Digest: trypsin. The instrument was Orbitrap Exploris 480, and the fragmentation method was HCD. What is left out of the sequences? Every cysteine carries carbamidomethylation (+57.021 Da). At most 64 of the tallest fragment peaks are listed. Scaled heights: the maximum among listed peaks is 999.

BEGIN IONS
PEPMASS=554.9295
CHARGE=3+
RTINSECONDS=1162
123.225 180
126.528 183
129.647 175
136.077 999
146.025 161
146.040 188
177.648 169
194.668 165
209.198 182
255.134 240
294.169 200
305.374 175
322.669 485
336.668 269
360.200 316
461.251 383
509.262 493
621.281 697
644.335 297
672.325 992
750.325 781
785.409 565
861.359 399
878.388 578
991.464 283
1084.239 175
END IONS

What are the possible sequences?
RHNTYLQECTGQR, probability 0.99

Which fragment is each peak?
y3 +GQR 360.200; y4 +T 461.251; y5 +C 621.281; y6 +E 750.325; y7 +Q 878.388; y8 +L 991.464; b2 +RH 294.169; b4 +NT 509.262; b4(2+) 255.134; b5 +Y 672.325; b5(2+) 336.668; b6 +L 785.409; y7-17 861.359; immonium Y 136.077